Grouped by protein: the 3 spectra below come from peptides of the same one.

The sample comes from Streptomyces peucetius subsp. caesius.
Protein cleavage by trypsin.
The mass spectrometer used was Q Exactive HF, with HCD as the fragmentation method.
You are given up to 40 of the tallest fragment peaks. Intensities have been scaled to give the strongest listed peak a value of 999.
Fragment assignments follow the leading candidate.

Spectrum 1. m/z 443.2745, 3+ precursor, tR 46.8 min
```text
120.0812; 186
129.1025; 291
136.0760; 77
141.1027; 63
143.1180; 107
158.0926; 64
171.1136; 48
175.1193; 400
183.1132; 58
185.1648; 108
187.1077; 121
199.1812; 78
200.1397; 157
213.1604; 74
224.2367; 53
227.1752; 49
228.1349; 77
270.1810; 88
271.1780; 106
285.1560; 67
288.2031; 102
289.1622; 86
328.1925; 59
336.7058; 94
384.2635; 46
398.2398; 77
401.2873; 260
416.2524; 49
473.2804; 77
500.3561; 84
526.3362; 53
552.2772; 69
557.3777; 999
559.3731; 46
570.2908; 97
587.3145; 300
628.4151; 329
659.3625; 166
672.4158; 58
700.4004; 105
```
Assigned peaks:
143.1180: internal LG-28
158.0926: y1-17
171.1136: internal LG
175.1193: y1
185.1648: internal VL-28
199.1812: internal LI-28
213.1604: internal VL
227.1752: internal LI
228.1349: b5-18^2
270.1810: internal GVL
271.1780: y2-17
285.1560: b3-18
288.2031: y2
384.2635: y3-17
398.2398: b4-18
401.2873: y3
416.2524: b4
500.3561: y4
557.3777: y5
570.2908: b6-17
587.3145: b6
628.4151: y6
700.4004: b7
Rank 1: SSKLGNIAGVLIR (firm)

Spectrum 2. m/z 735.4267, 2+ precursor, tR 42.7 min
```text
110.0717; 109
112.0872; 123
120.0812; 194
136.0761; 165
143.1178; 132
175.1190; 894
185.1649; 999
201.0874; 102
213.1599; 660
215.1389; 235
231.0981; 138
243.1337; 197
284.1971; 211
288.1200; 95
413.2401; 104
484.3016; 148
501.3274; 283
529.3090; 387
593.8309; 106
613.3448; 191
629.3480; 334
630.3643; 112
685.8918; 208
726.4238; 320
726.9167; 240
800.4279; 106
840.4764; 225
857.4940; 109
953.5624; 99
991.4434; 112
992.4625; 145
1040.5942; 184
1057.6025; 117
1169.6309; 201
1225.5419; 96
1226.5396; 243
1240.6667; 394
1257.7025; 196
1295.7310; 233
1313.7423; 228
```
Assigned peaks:
112.0872: imm. R-17
175.1190: y1
185.1649: a2
201.0874: internal AE
213.1599: b2
215.1389: internal IE-28
243.1337: internal IE
284.1971: b3
288.1200: internal AES
413.2401: b4
484.3016: y4-17
501.3274: y4
529.3090: y9^2
593.8309: y10^2
629.3480: y11^2
630.3643: y5
685.8918: y12^2
726.4238: prec-18^2
726.9167: prec-17^2
840.4764: b8
857.4940: y7
953.5624: y8-17
1040.5942: y9-17
1057.6025: y9
1169.6309: y10-17
1240.6667: y11-17
1257.7025: y11
1295.7310: b12
Rank 1: VIAESLNIEGLRR (firm)

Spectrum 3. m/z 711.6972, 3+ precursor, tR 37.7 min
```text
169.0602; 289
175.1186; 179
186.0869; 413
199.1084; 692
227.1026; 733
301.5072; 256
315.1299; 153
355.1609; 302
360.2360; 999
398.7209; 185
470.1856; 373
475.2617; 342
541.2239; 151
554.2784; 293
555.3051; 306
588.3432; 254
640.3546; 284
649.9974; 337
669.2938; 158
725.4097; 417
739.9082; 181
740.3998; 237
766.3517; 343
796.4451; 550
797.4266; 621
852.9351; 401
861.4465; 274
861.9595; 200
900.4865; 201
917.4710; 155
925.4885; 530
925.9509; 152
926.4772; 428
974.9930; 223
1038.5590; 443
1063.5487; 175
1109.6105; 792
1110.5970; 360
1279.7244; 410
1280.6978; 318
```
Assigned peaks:
169.0602: b2-17
175.1186: y1
186.0869: b2
199.1084: internal PE-28
227.1026: internal PE
315.1299: internal QDA
355.1609: internal PEQ
360.2360: y3
398.7209: y7^2
470.1856: internal PEQD
475.2617: y4
541.2239: internal PEQDA
555.3051: y10^2
588.3432: y5
640.3546: y12^2
649.9974: y18^3
725.4097: y6
739.9082: y14^2
796.4451: y7
797.4266: y15^2
852.9351: y16-17^2
861.4465: y16^2
917.4710: y17-17^2
925.4885: y8
1038.5590: y9
1109.6105: y10
1279.7244: y12
Rank 1: ANPEQDAQGIAIEAHLDKGR (firm)

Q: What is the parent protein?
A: Translation initiation factor IF-2 (infB, A0ABY6IDD9).

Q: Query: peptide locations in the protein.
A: ANPEQDAQGIAIEAHLDKGR (693-712), SSKLGNIAGVLIR (942-954), VIAESLNIEGLRR (972-984).

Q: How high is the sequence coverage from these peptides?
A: Of the 1025 residues in the protein, the peptides cover 46, or 4%.